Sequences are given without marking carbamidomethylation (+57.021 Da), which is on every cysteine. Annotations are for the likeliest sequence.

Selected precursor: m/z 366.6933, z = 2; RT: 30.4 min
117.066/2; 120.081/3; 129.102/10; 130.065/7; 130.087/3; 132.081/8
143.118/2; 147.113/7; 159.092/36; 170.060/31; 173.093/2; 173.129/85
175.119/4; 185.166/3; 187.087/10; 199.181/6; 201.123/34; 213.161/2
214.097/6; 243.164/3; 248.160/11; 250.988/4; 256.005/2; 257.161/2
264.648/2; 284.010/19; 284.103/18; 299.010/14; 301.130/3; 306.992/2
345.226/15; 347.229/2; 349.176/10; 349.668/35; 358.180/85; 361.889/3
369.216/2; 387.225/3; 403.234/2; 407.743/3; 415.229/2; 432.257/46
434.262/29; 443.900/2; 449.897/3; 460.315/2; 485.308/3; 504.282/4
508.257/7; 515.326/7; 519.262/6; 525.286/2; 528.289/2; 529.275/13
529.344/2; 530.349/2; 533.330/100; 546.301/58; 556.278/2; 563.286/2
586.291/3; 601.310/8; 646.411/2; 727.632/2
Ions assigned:
* 159.09 = immonium W
* 175.12 = y1
* 264.65 = y5-H2O^2+
* 284.10 = b2-NH3
* 301.13 = b2
* 345.23 = y3
* 358.18 = parent-NH3^2+
* 415.23 = y4-NH3
* 432.26 = y4
* 528.29 = y5-H2O
* 529.28 = y5-NH3
* 546.30 = y5
Peptide matches:
#1 WNSGLR	95%
Modified residues: none | Intensity explained: 35% | Bonds covered: 4 of 5 | Precursor neutral mass: 731.372 Da | Order not shown by the fragments: G4-L5

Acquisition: Sample origin: Homo sapiens. The proteins were cleaved with trypsin. The fragments were produced by HCD.